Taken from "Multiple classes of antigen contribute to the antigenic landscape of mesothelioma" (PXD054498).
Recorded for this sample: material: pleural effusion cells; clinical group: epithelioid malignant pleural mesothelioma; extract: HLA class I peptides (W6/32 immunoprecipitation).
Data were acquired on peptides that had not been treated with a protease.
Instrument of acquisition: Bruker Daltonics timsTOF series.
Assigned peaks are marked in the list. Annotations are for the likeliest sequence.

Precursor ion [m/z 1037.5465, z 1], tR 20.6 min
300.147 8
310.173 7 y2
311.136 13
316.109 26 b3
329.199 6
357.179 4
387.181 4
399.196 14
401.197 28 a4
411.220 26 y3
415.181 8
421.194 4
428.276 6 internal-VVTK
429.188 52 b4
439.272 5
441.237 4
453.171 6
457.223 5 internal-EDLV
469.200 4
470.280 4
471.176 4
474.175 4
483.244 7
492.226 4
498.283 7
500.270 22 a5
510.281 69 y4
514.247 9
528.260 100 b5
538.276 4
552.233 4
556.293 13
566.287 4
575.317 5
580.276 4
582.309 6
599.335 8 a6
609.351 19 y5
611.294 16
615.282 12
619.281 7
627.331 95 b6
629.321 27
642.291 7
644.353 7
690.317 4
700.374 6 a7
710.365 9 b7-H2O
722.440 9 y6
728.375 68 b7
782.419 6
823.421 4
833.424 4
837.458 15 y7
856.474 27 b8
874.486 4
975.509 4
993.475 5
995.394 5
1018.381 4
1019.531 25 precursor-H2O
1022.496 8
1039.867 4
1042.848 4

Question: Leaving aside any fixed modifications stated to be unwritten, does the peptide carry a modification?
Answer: No modification to report.

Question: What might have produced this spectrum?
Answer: AEDLVVTKY (prob. 99%)

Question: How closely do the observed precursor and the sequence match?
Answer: Using the theoretical m/z of 1037.5514, one obtains an error of -4.7 ppm.

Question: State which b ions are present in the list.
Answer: b3, b4, b5, b6, b7 and b8.